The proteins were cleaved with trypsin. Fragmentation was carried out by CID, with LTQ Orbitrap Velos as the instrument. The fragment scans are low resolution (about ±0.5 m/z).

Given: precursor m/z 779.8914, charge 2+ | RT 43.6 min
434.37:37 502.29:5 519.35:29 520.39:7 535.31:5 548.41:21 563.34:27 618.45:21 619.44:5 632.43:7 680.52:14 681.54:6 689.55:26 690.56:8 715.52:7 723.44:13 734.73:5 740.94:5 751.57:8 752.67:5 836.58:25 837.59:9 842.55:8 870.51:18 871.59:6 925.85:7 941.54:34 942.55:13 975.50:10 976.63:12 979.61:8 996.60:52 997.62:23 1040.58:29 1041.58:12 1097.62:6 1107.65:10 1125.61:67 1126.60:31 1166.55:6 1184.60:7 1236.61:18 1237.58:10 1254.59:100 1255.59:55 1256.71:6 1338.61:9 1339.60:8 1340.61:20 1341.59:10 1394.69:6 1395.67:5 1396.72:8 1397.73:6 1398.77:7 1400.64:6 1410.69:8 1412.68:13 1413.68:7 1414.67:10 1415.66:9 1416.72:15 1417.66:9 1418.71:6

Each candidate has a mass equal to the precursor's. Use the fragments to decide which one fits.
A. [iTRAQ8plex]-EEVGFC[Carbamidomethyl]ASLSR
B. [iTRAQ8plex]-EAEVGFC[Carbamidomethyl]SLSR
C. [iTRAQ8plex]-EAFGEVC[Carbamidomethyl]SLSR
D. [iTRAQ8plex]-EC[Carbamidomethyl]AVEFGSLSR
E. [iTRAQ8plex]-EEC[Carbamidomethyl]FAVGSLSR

The answer is E.

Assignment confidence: 0.99
Interpreted peaks: 434.37: b1 | 502.29: y5-NH3 | 519.35: y5 | 520.39: y5 M+1 | 535.31: a2 | 563.34: b2 or y10^2 | 618.45: y6 | 619.44: y6 M+1 | 689.55: y7 | 690.56: y7 M+1 | 723.44: b3 | 836.58: y8 | 837.59: y8 M+1 | 842.55: a4 | 870.51: b4 | 871.59: b4 M+1 | 941.54: b5 | 942.55: b5 M+1 | 979.61: y9-NH3 | 996.60: y9 | 997.62: y9 M+1 | 1040.58: b6 | 1041.58: b6 M+1 | 1097.62: b7 | 1107.65: y10-H2O | 1125.61: y10 | 1126.60: y10 M+1 | 1166.55: b8-H2O | 1184.60: b8